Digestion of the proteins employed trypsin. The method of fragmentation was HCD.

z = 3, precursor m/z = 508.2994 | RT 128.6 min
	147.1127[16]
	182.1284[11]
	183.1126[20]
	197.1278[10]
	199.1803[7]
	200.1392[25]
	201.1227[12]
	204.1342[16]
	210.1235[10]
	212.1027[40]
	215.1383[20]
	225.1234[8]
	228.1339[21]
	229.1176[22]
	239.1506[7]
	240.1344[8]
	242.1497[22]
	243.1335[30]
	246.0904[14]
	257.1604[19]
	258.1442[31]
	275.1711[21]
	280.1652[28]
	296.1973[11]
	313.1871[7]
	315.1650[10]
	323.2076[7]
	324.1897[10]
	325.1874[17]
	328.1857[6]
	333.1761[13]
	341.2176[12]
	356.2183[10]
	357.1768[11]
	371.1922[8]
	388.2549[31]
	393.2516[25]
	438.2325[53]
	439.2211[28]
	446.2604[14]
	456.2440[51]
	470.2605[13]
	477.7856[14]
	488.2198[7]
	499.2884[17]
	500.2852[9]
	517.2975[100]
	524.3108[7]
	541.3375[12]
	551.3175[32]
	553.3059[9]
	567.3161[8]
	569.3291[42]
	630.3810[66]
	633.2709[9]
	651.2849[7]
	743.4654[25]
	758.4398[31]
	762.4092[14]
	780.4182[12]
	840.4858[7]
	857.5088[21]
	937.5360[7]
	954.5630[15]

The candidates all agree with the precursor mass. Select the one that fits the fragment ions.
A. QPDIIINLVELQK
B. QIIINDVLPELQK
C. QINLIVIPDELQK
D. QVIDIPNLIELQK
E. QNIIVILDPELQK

Best fit: D

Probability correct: 0.99
Assignments: y1 147.1127, y2 275.1711, y3 388.2549, y4 517.2975, y5 630.3810, y6 743.4654, y7 857.5088, y8 954.5630, y8++ 477.7856, b2 228.1339, b3 341.2176, b4 456.2440, b5 569.3291, b7 780.4182, y2-H2O 257.1604, y2-NH3 258.1442, y4-H2O 499.2884, y7-NH3 840.4858, y8-NH3 937.5360, b2-H2O 210.1235, b3-H2O 323.2076, b3-NH3 324.1897, b4-H2O 438.2325, b4-NH3 439.2211, b5-H2O 551.3175, b7-H2O 762.4092, a2 200.1392, a5 541.3375, ID-CO internal 201.1227, PN internal 212.1027, ID internal 229.1176, LQ internal 242.1497, IPN internal 325.1874, VID internal 328.1857, LIE internal 356.2183, ELQ internal 371.1922, NLIE internal 470.2605, PNLIE internal 567.3161
Probable co-eluting peptide: EIMNYIGALALEGK (3+, m/z 507.94): y2 204.1342, b2 243.1335, y3 333.1761, y4 446.2604, b4 488.2198, b5 651.2849, y8 758.4398